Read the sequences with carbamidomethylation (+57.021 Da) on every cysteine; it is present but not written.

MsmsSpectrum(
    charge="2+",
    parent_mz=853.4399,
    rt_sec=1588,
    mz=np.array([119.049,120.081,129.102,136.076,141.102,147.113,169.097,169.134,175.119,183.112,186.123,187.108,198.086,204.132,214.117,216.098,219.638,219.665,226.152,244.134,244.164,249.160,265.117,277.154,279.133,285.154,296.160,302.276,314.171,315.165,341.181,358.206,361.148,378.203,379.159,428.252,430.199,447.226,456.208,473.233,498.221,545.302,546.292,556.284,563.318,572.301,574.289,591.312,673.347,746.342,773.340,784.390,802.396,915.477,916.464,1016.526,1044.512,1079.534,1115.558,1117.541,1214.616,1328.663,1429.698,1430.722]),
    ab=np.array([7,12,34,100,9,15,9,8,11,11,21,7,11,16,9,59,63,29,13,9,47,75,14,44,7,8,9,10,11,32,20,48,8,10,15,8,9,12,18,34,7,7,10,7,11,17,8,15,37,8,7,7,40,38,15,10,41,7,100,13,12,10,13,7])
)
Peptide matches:
- LYTNVAEIETVDNPK (prob. 0.99)
Molecular formula: C75H120N18O27
Calculated monoisotopic mass: 1704.8570 Da
Error: +4.8 ppm
Intensity explained: 75%
Backbone bonds with an ion: 13 of 14
Specificity: one end was not made by the enzyme
Order not fixed by the main ion series: L1-Y2
Peak annotations: y1 147.11 | y2 244.16 | y3 358.21 | y4 473.23 | y5 572.30 | y6 673.35 | y7 802.40 | y8 915.48 | y9 1044.51 | y10 1115.56 | y11 1214.62 | y12 1328.66 | y13 1429.70 | b2 277.15 | b3 378.20 | b5 591.31 | y1-H2O 129.10 | y3-NH3 341.18 | y4-NH3 456.21 | y7-H2O 784.39 | b5-NH3 574.29 | b10-NH3 1117.54 | a2 249.16 | a5 563.32 | internal NV-CO 186.12 | internal TN-H2O 198.09 | internal NV 214.12 | internal TN 216.10 | internal YT 265.12 | internal NVA 285.15 | internal AEI-H2O 296.16 | internal AEI 314.17 | internal TNV 315.17 | internal YTN-H2O 361.15 | internal YTN 379.16 | Imm-Y 136.08

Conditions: The sample under study is from Plasmodium falciparum 3D7. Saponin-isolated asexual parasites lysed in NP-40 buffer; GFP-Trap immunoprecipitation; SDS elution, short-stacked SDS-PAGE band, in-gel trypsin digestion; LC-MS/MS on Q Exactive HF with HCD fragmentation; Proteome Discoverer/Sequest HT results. Proteins were proteolysed with trypsin. Run on Q Exactive HF, fragmented with HCD.